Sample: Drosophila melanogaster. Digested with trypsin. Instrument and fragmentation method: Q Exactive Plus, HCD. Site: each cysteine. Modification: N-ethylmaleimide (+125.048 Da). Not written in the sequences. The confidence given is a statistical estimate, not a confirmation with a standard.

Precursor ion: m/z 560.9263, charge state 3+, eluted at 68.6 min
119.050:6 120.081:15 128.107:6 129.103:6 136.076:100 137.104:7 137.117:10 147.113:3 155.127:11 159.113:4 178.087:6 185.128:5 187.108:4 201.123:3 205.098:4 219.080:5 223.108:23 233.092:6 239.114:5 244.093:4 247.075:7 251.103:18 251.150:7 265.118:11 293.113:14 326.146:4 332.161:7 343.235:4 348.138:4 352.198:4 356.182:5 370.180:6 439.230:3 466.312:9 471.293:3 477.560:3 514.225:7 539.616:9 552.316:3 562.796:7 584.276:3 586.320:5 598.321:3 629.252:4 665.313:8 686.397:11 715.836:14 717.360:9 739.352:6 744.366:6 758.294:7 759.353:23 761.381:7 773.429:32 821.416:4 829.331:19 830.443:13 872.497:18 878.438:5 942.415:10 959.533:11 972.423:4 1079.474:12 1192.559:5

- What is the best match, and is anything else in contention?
  #1 YSTHLHLAEDCMK(+8)	0.99

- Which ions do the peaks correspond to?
  155.127 (y1), 514.225 (y3), 629.252 (y4), 758.294 (y5), 829.331 (y6), 942.415 (y7), 1079.474 (y8), 1192.559 (y9), 665.313 (y10^2), 715.836 (y11^2), 477.560 (y11^3), 759.353 (y12^2), 251.103 (b2), 739.352 (b6), 370.180 (b6^2), 584.276 (b10^2), 137.117 (y1-H2O), 233.092 (b2-H2O), 223.108 (a2), 185.128 (internal LA), 239.114 (internal TH), 251.150 (internal HL), 326.146 (internal STH), 352.198 (internal THL), 439.230 (internal STHL), 136.076 (Y immonium)